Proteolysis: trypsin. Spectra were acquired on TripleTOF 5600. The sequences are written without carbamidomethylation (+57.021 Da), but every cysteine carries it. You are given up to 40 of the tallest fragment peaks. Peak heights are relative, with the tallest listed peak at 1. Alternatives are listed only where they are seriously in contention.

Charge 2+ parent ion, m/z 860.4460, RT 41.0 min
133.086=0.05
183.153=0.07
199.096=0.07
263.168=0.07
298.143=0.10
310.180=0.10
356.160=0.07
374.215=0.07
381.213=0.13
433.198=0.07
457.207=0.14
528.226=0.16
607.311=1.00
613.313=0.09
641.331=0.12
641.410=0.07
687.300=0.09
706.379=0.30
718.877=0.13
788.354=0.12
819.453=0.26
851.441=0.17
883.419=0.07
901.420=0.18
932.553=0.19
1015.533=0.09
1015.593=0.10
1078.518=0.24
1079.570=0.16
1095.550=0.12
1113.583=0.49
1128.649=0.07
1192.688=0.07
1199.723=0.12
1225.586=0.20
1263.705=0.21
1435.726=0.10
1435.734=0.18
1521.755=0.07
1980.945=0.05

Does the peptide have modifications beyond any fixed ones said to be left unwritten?
Yes (oxidation on M7).

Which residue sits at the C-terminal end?
K = lysine.

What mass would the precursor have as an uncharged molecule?
Evaluating 2 × (m/z − 1.00728) gives 1718.877 Da.

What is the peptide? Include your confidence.
TPEEALM(ox)ILVPEAYK
Assignment confidence: 98%

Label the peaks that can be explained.
298.143 [internal PEA]; 310.180 [y2]; 381.213 [y3]; 528.226 [b5]; 607.311 [y5]; 687.300 [internal PEEALM(ox)]; 706.379 [y6]; 788.354 [b7]; 819.453 [y7]; 851.441 [precursor-H2O²⁺]; 883.419 [b8-H2O]; 901.420 [b8]; 932.553 [y8]; 1079.570 [y9]; 1113.583 [b10]; 1263.705 [y11]

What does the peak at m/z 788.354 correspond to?
The ion b7 gives the peak at m/z 788.354; it corresponds to the first 7 residues (TPEEALM), charge 1+.

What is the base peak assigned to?
What appears at m/z 607.311 is y5, namely the last 5 residues (PEAYK), charge 1+.

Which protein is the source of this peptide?
Ferredoxin-dependent glutamate synthase 1, chloroplastic/mitochondrial (GLU1, Q9ZNZ7), residues 396 to 410 (not unique: other genes encoding it, 3).